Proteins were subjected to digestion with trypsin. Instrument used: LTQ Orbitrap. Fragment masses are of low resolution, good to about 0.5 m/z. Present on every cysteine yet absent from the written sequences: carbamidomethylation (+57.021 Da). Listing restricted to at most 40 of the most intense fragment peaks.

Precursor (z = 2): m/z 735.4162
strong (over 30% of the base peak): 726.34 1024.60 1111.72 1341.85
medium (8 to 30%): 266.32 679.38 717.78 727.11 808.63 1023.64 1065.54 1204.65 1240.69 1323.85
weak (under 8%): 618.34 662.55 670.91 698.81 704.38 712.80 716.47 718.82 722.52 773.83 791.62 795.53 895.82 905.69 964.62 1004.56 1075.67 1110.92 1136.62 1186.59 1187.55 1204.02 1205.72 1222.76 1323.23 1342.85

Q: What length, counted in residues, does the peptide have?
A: It contains 13 residues.

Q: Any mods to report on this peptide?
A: Yes, specifically a heavy SILAC label on K1 and a heavy SILAC label on K13.

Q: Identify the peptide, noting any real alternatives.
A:
- K[Label:13C(6)]TESPLENVAELK[Label:13C(6)] - 99%

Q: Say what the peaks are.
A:
266.32,y2
679.38,y6
726.34,precursor-H2O 2+
808.63,y7
905.69,b8
1004.56,b9
1075.67,b10
1186.59,b11-H2O
1187.55,b11-H2O isotope
1204.65,b11
1205.72,b11 isotope

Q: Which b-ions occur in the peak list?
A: b8, b9, b10 and b11.